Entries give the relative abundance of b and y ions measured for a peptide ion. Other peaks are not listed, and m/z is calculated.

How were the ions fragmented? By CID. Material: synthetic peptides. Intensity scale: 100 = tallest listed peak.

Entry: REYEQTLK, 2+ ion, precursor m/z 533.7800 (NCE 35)
920.447 (100) "b7"
807.363 (89) "b6"
578.257 (59) "b4"
706.315 (43) "b5"
489.303 (28) "y4"
404.185 (21) "b6^2+"
260.197 (20) "y2"
449.214 (14) "b3"
361.245 (13) "y3"
781.409 (10) "y6"
353.661 (8) "b5^2+"
910.452 (8) "y7"
286.151 (7) "b2"
460.727 (7) "b7^2+"
391.208 (6) "y6^2+"
455.729 (5) "y7^2+"
618.346 (5) "y5"
289.632 (1) "b4^2+"

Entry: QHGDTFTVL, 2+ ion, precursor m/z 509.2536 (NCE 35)
443.706 (100) "b8^2+"
886.405 (29) "b8"
787.337 (25) "b7"
231.170 (12) "y2"
686.289 (8) "b6"
332.218 (4) "y3"
394.172 (4) "b7^2+"
752.383 (4) "y7"

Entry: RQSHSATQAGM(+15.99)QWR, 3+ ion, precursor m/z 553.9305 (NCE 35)
484.239 (100) "b9^2+"
532.751 (91) "y9^2+"
693.314 (89) "y5"
764.351 (62) "y6"
448.720 (56) "b8^2+"
497.232 (33) "y8^2+"
509.258 (27) "b4"
512.750 (27) "b10^2+"
384.691 (23) "b7^2+"
334.167 (21) "b6^2+"
667.327 (21) "b6"
743.336 (20) "b13^2+"
892.409 (20) "y7"
298.649 (18) "b5^2+"
489.257 (17) "y3"
636.292 (17) "y4"
361.198 (14) "y2"
586.267 (14) "b11^2+"
768.375 (14) "b7"
993.457 (14) "y8"
596.290 (11) "b5"
446.708 (9) "y7^2+"
650.297 (9) "b12^2+"
255.133 (8) "b4^2+"
175.119 (6) "y1"
896.433 (6) "b8"
318.650 (5) "y4^2+"
372.199 (5) "b3"
382.679 (5) "y6^2+"
644.796 (5) "y11^2+"
285.167 (3) "b2"
347.160 (3) "y5^2+"
576.267 (3) "y10^2+"
752.341 (3) "y13^2+"
1064.494 (3) "y9"
688.312 (2) "y12^2+"

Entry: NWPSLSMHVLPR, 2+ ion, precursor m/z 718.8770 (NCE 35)
568.816 (100) "y10^2+"
1136.625 (68) "y10"
385.256 (12) "y3"
839.456 (12) "y7"
1052.498 (11) "b9"
621.383 (10) "y5"
816.371 (10) "b7"
301.130 (9) "b2"
661.856 (9) "y11^2+"
1165.582 (9) "b10"
272.172 (8) "y2"
752.424 (7) "y6"
484.324 (6) "y4"
1039.572 (6) "y9"
953.430 (5) "b8"
685.330 (4) "b6"
398.182 (3) "b3"
598.298 (3) "b5"
631.821 (3) "b11^2+"
952.540 (3) "y8"
420.231 (2) "y7^2+"
477.219 (2) "b8^2+"
485.214 (2) "b4"
520.289 (2) "y9^2+"
583.295 (2) "b10^2+"
1262.635 (2) "b11"
476.773 (1) "y8^2+"